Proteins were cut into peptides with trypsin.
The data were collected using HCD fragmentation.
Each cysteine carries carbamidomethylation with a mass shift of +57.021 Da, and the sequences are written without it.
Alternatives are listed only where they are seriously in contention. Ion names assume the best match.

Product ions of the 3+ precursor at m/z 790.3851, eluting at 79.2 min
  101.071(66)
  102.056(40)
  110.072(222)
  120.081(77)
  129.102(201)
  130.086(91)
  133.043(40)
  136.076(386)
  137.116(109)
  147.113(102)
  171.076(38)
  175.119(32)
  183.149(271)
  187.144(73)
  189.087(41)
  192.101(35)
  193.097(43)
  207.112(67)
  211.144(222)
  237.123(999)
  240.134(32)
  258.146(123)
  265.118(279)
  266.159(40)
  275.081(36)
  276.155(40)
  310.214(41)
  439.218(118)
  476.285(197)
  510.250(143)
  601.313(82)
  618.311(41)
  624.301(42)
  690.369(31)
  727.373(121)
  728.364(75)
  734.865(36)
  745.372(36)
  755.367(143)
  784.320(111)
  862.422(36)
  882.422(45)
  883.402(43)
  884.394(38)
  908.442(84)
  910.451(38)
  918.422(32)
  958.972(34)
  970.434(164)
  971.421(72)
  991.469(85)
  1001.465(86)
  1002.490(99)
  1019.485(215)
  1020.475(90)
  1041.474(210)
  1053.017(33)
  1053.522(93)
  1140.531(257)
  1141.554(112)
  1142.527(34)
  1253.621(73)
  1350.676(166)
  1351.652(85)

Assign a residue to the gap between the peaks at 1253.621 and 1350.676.
Peak-to-peak difference 97.055; matches proline (P), residue mass 97.053.

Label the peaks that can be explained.
147.113 → y1
276.155 → y2
439.218 → y3
510.250 → y4
624.301 → y5
784.320 → y6
883.402 → y7
970.434 → y8
1041.474 → y9
1140.531 → y10
1253.621 → y11
1350.676 → y12
908.442 → y16 2+
958.972 → y17 2+
1002.490 → y18 2+
1053.017 → y19 2+
265.118 → b2
882.422 → b8
1019.485 → b9
129.102 → y1-H2O
130.086 → y1-NH3
258.146 → y2-H2O
618.311 → y11-H2O 2+
1001.465 → b9-H2O
734.865 → b14-H2O 2+
237.123 → a2
171.076 → int TS-H2O
183.149 → int PL-CO
189.087 → int TS
211.144 → int PL
275.081 → int CN
310.214 → int PLV
102.056 → imm E
110.072 → imm H
133.043 → imm C(cam)
136.076 → imm Y

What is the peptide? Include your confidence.
TYTSTKEAHPLVASVCNAYEK, 99%

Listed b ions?
b2, b8 and b9.

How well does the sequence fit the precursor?
Theory gives m/z 790.3862; the error is then -1.5 ppm.